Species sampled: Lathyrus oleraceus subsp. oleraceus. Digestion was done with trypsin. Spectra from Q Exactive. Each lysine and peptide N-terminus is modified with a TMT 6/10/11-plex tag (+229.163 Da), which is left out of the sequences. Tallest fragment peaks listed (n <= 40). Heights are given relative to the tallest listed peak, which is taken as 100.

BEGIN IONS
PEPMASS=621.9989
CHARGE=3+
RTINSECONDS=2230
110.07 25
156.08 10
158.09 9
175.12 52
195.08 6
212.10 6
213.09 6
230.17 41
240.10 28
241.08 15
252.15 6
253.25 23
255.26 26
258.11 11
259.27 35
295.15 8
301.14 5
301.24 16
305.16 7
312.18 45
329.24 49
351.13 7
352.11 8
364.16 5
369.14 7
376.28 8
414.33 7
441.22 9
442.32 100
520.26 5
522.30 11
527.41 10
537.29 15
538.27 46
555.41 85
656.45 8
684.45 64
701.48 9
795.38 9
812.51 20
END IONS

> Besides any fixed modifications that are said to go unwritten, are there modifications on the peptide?
Yes. The peptide carries the following: deamidation on Q11.

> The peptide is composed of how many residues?
A total of 13 residues.

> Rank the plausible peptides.
VLLEQQEQEPQ[+0.9840]HR
Conf.: 90%
Other contenders: VLLEQQEQ[+0.9840]EPQHR, 5%
The doubt is over which residue is modified.

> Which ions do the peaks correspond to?
110.07 -> imm. H, 158.09 -> y1-17, 175.12 -> y1, 230.17 -> cleaved tag, 240.10 -> EQ-18 internal, 258.11 -> EQ internal, 295.15 -> y2-17, 301.24 -> a1, 312.18 -> y2, 329.24 -> b1, 364.16 -> PQ[+0.9840]H internal, 414.33 -> a2, 441.22 -> y3, 442.32 -> b2, 520.26 -> y4-18, 527.41 -> a3, 538.27 -> y4, 555.41 -> b3, 656.45 -> a4, 684.45 -> b4, 795.38 -> y6, 812.51 -> b5

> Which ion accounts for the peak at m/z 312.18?
The peak at m/z 312.18 is the ion y2, which here means the last 2 residues (HR), charge 1+.

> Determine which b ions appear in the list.
b1, b2, b3, b4 and b5.

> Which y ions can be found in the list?
y1, y2, y3, y4 and y6.

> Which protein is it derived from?
Provicilin (P02854, Pisum sativum), residues 183 to 195; it is shared, with other genes numbering 8.